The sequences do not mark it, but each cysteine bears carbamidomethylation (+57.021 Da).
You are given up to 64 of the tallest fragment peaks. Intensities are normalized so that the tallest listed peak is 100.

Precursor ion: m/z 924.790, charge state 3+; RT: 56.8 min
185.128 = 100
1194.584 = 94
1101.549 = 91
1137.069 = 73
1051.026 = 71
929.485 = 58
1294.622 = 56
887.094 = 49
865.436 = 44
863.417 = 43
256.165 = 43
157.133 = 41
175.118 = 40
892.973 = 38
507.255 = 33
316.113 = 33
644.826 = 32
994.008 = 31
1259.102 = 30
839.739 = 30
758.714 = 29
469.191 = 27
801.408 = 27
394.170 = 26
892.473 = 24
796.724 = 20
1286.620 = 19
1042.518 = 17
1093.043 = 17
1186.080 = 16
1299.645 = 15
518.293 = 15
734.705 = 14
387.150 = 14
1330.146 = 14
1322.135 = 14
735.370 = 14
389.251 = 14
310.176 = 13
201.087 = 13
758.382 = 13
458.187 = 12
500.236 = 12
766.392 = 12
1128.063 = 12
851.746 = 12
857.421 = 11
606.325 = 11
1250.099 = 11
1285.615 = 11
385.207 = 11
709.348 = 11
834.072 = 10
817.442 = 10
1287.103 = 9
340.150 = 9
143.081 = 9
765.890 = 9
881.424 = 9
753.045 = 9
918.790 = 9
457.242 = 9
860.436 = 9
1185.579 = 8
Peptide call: LAAEDATNEKQALQ[Deamidated]GEREGLEETLR (secure)
Monoisotopic mass: 2771.3573 Da
Assigned peaks:
int AA 143.081
a2 157.133
y1 175.118
b2 185.128
int AE 201.087
b3 256.165
int AED 316.113
b4 385.207
int AAED 387.150
y3 389.251
int EKQA 457.242
b5 500.236
y4 518.293
y11(2+) 644.826
y12(2+) 709.348
y13(2+) 765.890
y13(2+) isotope 766.392
y14(2+) 801.408
y7 817.442
y22(3+) 839.739
y23(3+) 863.417
y15(2+) 865.436
y24(3+) 887.094
precursor-H2O(3+) 918.790
y16(2+) 929.485
y17(2+) 994.008
y18-NH3(2+) 1042.518
y18(2+) 1051.026
y19-NH3(2+) 1093.043
y19(2+) 1101.549
y20(2+) 1137.069
y21-H2O(2+) 1185.579
y21-NH3(2+) 1186.080
y21(2+) 1194.584
y22-H2O(2+) 1250.099
y22(2+) 1259.102
y23-H2O(2+) 1285.615
y23(2+) 1294.622
y24(2+) 1330.146

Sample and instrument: The sample originates from Homo sapiens. Proteins were subjected to digestion with trypsin. Spectra were acquired by HCD fragmentation.